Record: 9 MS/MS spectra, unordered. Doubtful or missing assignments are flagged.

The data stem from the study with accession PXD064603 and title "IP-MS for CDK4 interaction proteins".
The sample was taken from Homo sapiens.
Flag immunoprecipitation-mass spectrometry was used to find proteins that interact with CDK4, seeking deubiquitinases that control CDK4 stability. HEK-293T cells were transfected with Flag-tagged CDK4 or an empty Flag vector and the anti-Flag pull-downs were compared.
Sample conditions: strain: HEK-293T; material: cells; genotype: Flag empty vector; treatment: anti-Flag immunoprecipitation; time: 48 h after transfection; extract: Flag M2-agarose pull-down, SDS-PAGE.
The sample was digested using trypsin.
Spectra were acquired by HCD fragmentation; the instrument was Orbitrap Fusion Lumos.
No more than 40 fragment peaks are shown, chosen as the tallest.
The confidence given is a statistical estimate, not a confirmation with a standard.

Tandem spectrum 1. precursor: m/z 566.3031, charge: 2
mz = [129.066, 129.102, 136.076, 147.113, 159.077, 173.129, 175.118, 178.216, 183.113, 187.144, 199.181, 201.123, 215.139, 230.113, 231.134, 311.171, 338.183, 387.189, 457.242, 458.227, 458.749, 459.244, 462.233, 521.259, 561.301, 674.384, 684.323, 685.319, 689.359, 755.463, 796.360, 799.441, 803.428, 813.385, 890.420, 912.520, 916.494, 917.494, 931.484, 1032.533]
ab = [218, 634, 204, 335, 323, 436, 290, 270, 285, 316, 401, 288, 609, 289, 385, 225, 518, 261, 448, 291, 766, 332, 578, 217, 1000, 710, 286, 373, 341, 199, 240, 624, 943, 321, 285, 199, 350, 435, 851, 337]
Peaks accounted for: 175.118: y1, 462.233: y3, 561.301: y4, 674.384: y5, 803.428: y6, 931.484: y7, 1032.533: y8, 201.123: b2, 458.227: b4, 457.242: y7-18^2, 183.113: b2-18, 311.171: b3-18, 173.129: a2, 230.113: internal TQ, 387.189: internal VTE(cam)
Assignment: VTQEIVTE(cam)R (0.75) or none of these (0.25)

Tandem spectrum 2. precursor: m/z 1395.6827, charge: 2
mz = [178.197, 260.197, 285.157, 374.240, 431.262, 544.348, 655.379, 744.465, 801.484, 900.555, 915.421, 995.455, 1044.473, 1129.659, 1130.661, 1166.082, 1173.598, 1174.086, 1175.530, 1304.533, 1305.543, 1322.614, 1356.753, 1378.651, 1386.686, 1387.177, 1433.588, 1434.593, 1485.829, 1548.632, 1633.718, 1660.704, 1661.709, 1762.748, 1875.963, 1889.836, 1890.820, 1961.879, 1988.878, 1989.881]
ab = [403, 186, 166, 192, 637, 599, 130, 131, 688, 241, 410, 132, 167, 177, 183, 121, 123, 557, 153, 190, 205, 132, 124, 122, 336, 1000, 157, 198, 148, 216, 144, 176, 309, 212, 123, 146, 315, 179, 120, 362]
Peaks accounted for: 260.197: y2, 374.240: y3, 431.262: y4, 544.348: y5, 744.465: y7, 801.484: y8, 900.555: y9, 1129.659: y11, 1875.963: y17, 1174.086: y21^2, 915.421: b8, 1044.473: b9, 1304.533: b11, 1433.588: b12, 1548.632: b13, 1661.709: b14, 1762.748: b15, 1890.820: b16, 1989.881: b17, 995.455: b17^2, 1322.614: b24^2, 1633.718: a14, 1961.879: a17, 1386.686: parent-18^2, 1387.177: parent-17^2, 285.157: internal QVG, 1130.661: y11 iso1, 1305.543: b11 iso1, 1434.593: b12 iso1
Assignment: ITNDAREDEMEEN(deam)LTQVGSILGNLK (0.80) or none of these (0.20)

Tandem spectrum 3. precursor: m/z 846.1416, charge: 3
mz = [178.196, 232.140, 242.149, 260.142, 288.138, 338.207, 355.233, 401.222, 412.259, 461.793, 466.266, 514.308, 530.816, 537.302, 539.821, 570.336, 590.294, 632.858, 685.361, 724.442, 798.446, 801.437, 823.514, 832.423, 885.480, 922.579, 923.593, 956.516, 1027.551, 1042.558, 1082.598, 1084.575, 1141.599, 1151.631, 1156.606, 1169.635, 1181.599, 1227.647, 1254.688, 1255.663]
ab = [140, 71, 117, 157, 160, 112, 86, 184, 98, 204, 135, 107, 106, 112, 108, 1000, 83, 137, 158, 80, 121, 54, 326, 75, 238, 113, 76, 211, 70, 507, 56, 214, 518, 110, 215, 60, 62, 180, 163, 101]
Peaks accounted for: 232.140: y2, 570.336: y6, 685.361: y7, 798.446: y8, 885.480: y9, 956.516: y10, 1027.551: y11, 1084.575: y12, 1141.599: y13, 1254.688: y14, 288.138: b2, 401.222: b3, 514.308: b4, 724.442: b6, 823.514: b7, 922.579: b8, 1169.635: b10, 1151.631: b10-18, 260.142: a2, 242.149: internal GAL
Assignment: (carb)-MIILPLVVC(cam)SLIGGAASLDPGALGR (0.70) or none of these (0.30)

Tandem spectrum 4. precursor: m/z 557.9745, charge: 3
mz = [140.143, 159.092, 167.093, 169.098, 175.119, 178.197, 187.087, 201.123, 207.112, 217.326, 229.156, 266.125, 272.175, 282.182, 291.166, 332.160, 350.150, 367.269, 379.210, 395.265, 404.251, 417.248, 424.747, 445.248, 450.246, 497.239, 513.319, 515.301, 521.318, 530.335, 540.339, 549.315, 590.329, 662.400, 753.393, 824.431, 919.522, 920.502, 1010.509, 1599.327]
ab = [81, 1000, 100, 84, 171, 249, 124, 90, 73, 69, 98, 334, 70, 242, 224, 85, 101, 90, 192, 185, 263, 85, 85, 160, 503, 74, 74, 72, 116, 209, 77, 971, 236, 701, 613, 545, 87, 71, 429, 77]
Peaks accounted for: 291.166: y3, 404.251: y4, 590.329: y5, 753.393: y6, 824.431: y7, 1010.509: y8, 266.125: b2, 379.210: b3, 450.246: b4, 549.315: b5, 662.400: b6, 424.747: b7^2, 919.522: b8, 167.093: a1, 521.318: a5, 350.150: internal YW, 159.092: imm. W
Assignment: H(cam)AIAVIWAYWLGSK (0.45) or (cam)-HAIAVIWAYWLGSK (0.25) or none of these (0.30)

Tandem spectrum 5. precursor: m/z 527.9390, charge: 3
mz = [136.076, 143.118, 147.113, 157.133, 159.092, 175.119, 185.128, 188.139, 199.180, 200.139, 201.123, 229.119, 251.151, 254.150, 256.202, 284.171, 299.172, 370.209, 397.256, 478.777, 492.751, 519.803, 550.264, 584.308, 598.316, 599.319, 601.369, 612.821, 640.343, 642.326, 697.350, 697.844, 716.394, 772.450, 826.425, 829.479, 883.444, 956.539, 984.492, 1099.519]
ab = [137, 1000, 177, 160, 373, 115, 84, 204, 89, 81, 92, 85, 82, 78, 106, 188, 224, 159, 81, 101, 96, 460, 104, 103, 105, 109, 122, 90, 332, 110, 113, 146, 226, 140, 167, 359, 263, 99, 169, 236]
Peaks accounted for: 147.113: y1, 284.171: y2, 397.256: y3, 640.343: y5, 826.425: y6, 883.444: y7, 984.492: y8, 492.751: y8^2, 1099.519: y9, 550.264: y9^2, 642.326: y11^2, 299.172: b2, 370.209: b3, 598.316: b5, 697.350: y12-18^2, 697.844: y12-17^2, 143.118: a1, 157.133: internal AL-28, 185.128: internal AL, 201.123: internal LD-28, 229.119: internal LD, 251.151: internal LH, 159.092: imm. W
Assignment: (cam)-LQALDTGWNELHK (0.70) or none of these (0.30)

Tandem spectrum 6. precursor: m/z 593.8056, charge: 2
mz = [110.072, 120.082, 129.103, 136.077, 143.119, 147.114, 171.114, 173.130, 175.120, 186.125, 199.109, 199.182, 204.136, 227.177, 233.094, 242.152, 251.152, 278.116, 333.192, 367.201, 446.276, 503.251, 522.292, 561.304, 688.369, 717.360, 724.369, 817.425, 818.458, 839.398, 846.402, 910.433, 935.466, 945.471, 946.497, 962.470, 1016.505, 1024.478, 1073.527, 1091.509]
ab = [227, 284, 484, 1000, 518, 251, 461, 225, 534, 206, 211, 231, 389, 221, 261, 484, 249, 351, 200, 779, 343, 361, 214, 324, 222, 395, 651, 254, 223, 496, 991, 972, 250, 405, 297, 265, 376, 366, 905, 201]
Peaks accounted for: 175.120: y1, 717.360: y5, 846.402: y6, 945.471: y7, 1016.505: y8, 1073.527: y9, 171.114: b2, 242.152: b3, 143.119: a2
Assignment: IGAVEE(cam)ELNR (0.40) or IGAVEEE(cam)LNR (0.35) or none of these (0.25)

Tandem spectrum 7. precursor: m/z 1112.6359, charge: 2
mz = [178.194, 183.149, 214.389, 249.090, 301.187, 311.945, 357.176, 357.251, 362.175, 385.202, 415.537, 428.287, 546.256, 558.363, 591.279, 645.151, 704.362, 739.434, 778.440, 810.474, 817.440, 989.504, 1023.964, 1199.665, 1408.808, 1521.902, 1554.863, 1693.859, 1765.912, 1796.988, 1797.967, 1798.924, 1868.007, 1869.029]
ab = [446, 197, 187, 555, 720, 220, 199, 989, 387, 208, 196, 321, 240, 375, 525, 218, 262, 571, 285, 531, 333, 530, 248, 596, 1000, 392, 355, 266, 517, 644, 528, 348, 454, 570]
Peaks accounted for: 357.251: y3, 428.287: y4, 989.504: b8, 1199.665: b10, 1554.863: b13, 1796.988: b15, 1868.007: b16, 1408.808: b12-17, 357.176: internal LS(fo)Q
Assignment: SREIFLS(fo)QPILLELEAPLK (0.15) or S(fo)REIFLSQPILLELEAPLK (0.10) or none of these (0.75)

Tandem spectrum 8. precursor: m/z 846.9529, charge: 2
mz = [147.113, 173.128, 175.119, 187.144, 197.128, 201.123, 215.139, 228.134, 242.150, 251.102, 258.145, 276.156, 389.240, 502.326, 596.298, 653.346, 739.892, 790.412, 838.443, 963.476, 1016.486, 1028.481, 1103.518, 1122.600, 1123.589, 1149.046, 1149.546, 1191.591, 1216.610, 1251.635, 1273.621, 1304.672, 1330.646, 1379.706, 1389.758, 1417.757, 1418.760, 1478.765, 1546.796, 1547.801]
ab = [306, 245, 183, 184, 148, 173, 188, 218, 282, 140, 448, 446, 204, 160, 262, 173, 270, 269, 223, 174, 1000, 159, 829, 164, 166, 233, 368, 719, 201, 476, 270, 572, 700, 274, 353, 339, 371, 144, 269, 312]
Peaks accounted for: 147.113: y1, 276.156: y2, 389.240: y3, 502.326: y4, 1122.600: y9, 1251.635: y10, 1379.706: y11, 1478.765: y12, 739.892: y12^2, 790.412: y13^2, 215.139: b2, 963.476: b8, 1191.591: b10, 1304.672: b11, 1417.757: b12, 1546.796: b13, 258.145: y2-18, 197.128: b2-18, 187.144: a2, 1389.758: a12, 838.443: parent-17^2, 173.128: internal TV-28, 201.123: internal TV, 228.134: internal VQ, 242.150: internal QI, 1418.760: b12 iso1, 1547.801: b13 iso1
Assignment: LTVQEEQIVELIEK, carrying a sodium ion in place of a proton (+21.982 Da) at an undetermined site (0.90)
Protein: Kinesin-like protein KIF11 (KIF11, P52732); Residues: 412-425

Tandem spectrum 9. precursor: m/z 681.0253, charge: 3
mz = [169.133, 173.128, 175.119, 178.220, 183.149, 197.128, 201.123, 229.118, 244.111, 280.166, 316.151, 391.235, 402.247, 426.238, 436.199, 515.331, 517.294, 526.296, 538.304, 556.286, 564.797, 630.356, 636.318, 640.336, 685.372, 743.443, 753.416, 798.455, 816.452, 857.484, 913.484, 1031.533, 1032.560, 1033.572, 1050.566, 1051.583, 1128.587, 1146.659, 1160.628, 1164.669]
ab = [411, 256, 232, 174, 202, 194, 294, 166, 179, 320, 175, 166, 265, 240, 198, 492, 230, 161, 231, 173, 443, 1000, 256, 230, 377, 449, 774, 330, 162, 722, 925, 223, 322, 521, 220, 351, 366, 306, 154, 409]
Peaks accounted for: 175.119: y1, 402.247: y3, 515.331: y4, 630.356: y5, 743.443: y6, 857.484: y7, 1031.533: y8, 1128.587: y9, 564.797: y9^2, 391.235: b3, 538.304: b4, 685.372: b5, 798.455: b6, 913.484: b7, 556.286: y9-17^2, 201.123: internal LD-28, 229.118: internal LD
Assignment: KYVFFLDPC(pam)NLDLINR (0.90)
Monoisotopic mass: 2040.0503 Da; Bonds covered: 12 of 15; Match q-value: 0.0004; Protein: Choline transporter-like protein 1 (SLC44A1, Q8WWI5); Residues: 90-105